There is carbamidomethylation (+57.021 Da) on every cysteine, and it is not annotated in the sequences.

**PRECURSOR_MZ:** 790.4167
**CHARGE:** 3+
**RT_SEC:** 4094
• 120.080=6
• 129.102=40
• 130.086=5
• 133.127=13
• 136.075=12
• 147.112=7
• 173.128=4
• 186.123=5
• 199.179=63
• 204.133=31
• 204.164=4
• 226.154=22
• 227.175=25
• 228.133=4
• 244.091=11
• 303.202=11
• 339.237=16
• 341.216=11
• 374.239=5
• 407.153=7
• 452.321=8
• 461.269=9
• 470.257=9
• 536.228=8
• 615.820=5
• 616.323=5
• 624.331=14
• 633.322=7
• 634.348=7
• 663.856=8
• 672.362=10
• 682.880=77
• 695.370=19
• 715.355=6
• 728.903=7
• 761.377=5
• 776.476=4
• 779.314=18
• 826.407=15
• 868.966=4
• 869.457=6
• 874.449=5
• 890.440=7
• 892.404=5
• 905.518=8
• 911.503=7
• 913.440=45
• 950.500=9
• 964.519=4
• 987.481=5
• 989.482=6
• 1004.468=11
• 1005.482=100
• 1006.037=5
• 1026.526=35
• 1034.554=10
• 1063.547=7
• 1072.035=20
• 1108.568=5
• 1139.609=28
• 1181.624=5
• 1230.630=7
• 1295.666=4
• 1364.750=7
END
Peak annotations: y1 +K = 147.112; y2 +G = 204.133; y3 +V = 303.202; y4 +A = 374.239; y5 +S = 461.269; y6 +Y = 624.331; y7 +A = 695.370; y8 +M = 826.407; y9 +S = 913.440; y10 +L = 1026.526; y11 +L = 1139.609; y12(2+) +K = 634.348; y13 +P = 1364.750; y13(2+) = 682.880; y16(2+) +KED = 868.966; y17(2+) +Y = 950.500; y19(2+) +NE = 1072.035; b2 +LI = 227.175; b3 +N = 341.216; b4 +E = 470.257; b5 +Y = 633.322; b8 +KED = 1005.482; b10 +PK = 1230.630; b10(2+) = 615.820; b11(2+) +L = 672.362; b12(2+) +L = 728.903; y1-H2O = 129.102; y1-NH3 = 130.086; y2-H2O = 186.123; b8-H2O = 987.481; a2 = 199.179; internal-PK = 226.154; internal-IN = 228.133; internal-NE = 244.091; internal-PKL = 339.237; internal-NEY = 407.153; internal-PKLL = 452.321; imm(Y) = 136.075; b10(2+) isotope = 616.323
Suggested sequence: LINEYKEDPKLLSMAYSAVGK 0.99
Mass error: -2.8 ppm; Backbone bonds with an ion: 17 of 20; Protein: Proteasome adapter and scaffold protein ECM29 (ECPAS, Q5VYK3); Neutral mass: 2368.228 Da

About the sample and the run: The biological source of the sample is Homo sapiens. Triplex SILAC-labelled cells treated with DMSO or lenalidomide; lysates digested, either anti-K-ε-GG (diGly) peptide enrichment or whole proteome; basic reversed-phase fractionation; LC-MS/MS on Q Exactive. The sample: extract: whole proteome; method: triplex SILAC (light/medium/heavy), basic reversed-phase fractionation, Q Exactive; silac mix: light lenalidomide 1 uM, medium lenalidomide 10 uM, heavy DMSO; fraction: 19. Protein digestion was performed with trypsin. Fragmentation: HCD.